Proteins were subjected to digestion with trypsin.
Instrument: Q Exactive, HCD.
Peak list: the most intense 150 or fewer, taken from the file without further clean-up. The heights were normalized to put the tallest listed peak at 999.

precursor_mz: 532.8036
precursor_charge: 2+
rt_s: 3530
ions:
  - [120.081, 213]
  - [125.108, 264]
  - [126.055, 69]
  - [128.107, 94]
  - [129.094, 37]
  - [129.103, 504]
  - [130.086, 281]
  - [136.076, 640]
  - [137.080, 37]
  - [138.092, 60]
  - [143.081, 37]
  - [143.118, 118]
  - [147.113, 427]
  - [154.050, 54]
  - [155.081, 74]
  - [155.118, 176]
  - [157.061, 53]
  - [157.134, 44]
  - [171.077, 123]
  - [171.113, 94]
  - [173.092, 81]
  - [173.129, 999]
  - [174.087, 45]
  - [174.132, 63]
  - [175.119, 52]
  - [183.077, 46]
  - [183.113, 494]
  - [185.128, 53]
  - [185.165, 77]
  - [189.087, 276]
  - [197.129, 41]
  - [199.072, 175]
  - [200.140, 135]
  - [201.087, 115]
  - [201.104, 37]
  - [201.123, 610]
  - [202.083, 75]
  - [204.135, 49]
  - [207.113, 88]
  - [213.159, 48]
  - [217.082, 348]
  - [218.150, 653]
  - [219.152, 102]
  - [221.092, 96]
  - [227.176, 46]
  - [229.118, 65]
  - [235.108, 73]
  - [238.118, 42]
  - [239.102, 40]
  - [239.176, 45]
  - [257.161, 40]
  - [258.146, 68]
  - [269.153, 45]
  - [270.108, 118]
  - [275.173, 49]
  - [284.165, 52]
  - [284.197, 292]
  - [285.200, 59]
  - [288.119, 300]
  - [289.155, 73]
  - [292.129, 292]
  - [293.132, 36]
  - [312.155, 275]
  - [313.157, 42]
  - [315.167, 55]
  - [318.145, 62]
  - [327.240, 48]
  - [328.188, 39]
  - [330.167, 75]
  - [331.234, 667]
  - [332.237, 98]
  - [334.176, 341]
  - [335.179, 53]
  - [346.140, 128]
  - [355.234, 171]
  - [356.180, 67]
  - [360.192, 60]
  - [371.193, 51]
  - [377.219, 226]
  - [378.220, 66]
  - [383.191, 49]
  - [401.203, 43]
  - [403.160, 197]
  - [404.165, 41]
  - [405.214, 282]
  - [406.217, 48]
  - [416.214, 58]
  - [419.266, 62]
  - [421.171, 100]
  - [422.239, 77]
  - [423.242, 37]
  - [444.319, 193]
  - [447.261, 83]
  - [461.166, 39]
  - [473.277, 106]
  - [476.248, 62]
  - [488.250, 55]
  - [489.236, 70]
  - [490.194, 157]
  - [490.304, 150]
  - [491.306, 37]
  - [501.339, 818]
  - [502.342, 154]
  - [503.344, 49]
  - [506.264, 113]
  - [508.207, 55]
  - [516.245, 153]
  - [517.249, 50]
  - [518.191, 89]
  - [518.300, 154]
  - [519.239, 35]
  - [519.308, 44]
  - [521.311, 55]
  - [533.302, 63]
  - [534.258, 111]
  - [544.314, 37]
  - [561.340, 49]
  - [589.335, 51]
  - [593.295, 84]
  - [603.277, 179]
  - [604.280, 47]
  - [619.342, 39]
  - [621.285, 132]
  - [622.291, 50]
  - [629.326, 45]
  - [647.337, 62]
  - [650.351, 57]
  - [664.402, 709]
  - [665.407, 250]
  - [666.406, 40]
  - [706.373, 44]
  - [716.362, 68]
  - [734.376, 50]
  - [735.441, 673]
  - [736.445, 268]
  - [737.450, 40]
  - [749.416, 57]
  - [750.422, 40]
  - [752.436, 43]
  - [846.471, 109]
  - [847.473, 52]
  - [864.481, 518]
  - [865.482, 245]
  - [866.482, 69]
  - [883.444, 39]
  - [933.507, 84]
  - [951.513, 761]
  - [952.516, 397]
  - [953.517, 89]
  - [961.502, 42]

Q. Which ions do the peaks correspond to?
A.
| m/z | ion |
|---|---|
| 129.10 | y1-H2O |
| 130.09 | y1-NH3 |
| 136.08 | Imm-Y |
| 137.08 | Imm-Y M+1 |
| 143.12 | internal GL-CO |
| 147.11 | y1 |
| 157.13 | internal LA-CO |
| 171.11 | internal GL |
| 173.09 | internal EA-CO |
| 173.13 | a2 |
| 174.13 | a2 M+1 |
| 183.08 | internal EA-H2O |
| 183.11 | b2-H2O |
| 185.13 | internal LA |
| 189.09 | internal SE-CO |
| 199.07 | internal SE-H2O |
| 200.14 | y2-H2O |
| 201.09 | internal EA |
| 201.12 | b2 |
| 207.11 | internal AY-CO |
| 217.08 | internal SE |
| 218.15 | y2 |
| 219.15 | y2 M+1 |
| 221.09 | internal YG |
| 227.18 | internal LL |
| 235.11 | internal AY |
| 270.11 | internal SEA-H2O |
| 284.20 | internal GLL |
| 285.20 | internal GLL M+1 |
| 288.12 | internal SEA |
| 292.13 | internal AYG |
| 293.13 | internal AYG M+1 |
| 312.16 | b3-H2O |
| 313.16 | b3-H2O M+1 |
| 330.17 | b3 |
| 331.23 | y3 |
| 332.24 | y3 M+1 |
| 334.18 | internal YGL |
| 335.18 | internal YGL M+1 |
| 355.23 | internal GLLA |
| 383.19 | b4-H2O |
| 401.20 | b4 |
| 405.21 | internal AYGL |
| 406.22 | internal AYGL M+1 |
| 421.17 | internal EAYG |
| 444.32 | y4 |
| 447.26 | internal YGLL |
| 501.34 | y5 |
| 502.34 | y5 M+1 |
| 503.34 | y5 M+2 |
| 593.30 | a6 |
| 603.28 | b6-H2O |
| 604.28 | b6-H2O M+1 |
| 621.29 | b6 |
| 622.29 | b6 M+1 |
| 664.40 | y6 |
| 665.41 | y6 M+1 |
| 666.41 | y6 M+2 |
| 706.37 | a7 |
| 716.36 | b7-H2O |
| 734.38 | b7 |
| 735.44 | y7 |
| 736.45 | y7 M+1 |
| 737.45 | y7 M+2 |
| 846.47 | y8-H2O |
| 847.47 | y8-H2O M+1 |
| 864.48 | y8 |
| 865.48 | y8 M+1 |
| 866.48 | y8 M+2 |
| 933.51 | y9-H2O |
| 951.51 | y9 |
| 952.52 | y9 M+1 |
| 953.52 | y9 M+2 |

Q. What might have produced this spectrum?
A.
1. LSEAYGLLAK	almost certain

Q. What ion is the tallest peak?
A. The ion a2 accounts for m/z 173.129: the first 2 residues (LS), charge 1+, minus CO.

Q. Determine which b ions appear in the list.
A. b2, b3, b4, b6 and b7.

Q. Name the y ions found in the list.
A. y1, y2, y3, y4, y5, y6, y7, y8 and y9.

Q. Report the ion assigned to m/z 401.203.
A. Identity of m/z 401.203: b4 - the first 4 residues (LSEA), charge 1+.